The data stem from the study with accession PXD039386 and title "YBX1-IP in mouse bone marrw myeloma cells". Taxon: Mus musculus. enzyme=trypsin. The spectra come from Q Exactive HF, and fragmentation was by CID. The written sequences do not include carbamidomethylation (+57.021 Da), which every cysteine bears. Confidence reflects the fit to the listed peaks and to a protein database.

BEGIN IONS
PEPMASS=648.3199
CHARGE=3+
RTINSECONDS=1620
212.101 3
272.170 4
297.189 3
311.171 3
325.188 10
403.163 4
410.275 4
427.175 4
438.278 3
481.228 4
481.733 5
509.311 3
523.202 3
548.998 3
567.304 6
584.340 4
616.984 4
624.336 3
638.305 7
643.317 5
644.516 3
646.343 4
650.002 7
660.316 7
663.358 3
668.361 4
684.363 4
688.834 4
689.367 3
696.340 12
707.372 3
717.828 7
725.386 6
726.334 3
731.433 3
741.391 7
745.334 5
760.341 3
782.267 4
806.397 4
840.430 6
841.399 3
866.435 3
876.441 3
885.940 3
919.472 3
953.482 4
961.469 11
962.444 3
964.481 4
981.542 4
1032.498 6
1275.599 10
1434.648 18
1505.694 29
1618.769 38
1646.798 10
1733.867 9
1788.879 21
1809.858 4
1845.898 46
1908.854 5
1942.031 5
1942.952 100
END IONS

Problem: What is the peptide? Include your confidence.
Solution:
  PGGLLADTWAHQEGTHPR - 0.99

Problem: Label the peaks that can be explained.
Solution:
212.101	b3
272.170	y2
325.188	b4
403.163	int DTW
410.275	a5
438.278	b5
481.228	y8++
509.311	b6
567.304	y5
624.336	b7
660.316	y11++
688.834	b13++
696.340	y6
707.372	b8-H2O
717.828	y12++
725.386	b8
806.397	y7-H2O
866.435	y15++
885.940	y16-H2O++
961.469	y8
964.481	b10-H2O
1032.498	y9
1434.648	y12
1505.694	y13
1618.769	y14
1788.879	y16
1845.898	y17
1942.952	parent

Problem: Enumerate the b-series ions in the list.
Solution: b3, b4, b5, b6, b7, b8 and b13.

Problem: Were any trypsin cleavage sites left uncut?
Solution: No.